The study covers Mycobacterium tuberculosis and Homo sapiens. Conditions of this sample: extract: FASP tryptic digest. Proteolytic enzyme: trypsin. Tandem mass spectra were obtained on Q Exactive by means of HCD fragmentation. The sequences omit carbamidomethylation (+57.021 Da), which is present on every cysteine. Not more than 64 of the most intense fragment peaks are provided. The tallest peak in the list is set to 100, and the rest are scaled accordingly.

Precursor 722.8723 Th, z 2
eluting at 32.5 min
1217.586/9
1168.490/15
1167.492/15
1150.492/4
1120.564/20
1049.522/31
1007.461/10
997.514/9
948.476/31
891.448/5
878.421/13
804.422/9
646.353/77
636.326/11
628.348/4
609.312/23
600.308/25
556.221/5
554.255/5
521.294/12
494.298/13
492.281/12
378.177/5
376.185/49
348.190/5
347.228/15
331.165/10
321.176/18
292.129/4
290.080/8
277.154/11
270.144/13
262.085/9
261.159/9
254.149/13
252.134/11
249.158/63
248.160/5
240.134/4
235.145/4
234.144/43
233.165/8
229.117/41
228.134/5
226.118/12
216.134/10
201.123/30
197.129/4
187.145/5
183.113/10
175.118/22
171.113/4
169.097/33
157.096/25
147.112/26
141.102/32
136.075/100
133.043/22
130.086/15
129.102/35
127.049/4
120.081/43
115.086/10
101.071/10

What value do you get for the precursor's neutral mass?
1443.730 Da, calculated as (m/z − 1.00728) × 2.

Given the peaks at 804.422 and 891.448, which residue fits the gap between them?
A difference of 87.026 is observed; it matches serine (S), residue mass 87.032.

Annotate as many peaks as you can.
- 147.112: y1 +K
- 248.160: y2 +T
- 492.281: y4 +PF
- 646.353: y6 +PG
- 804.422: y8 +GT
- 891.448: y9 +S
- 948.476: y10 +G
- 1049.522: y11 +T
- 1120.564: y12 +A
- 609.312: y13++ +P
- 157.096: b2 +VG
- 228.134: b3 +A
- 130.086: y1-NH3
- 628.348: y6-H2O
- 600.308: y13-H2O++
- 129.102: a2
- 226.118: internal-GAP
- 240.134: internal-APA
- 252.134: internal-PGP
- 270.144: internal-PAT
- 120.081: imm(F)

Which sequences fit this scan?
1. VGAPATGSGTPGPFTK, very strong

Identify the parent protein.
Chitotriosidase-1 (CHIT1, Q13231, Homo sapiens), residues 281 to 296.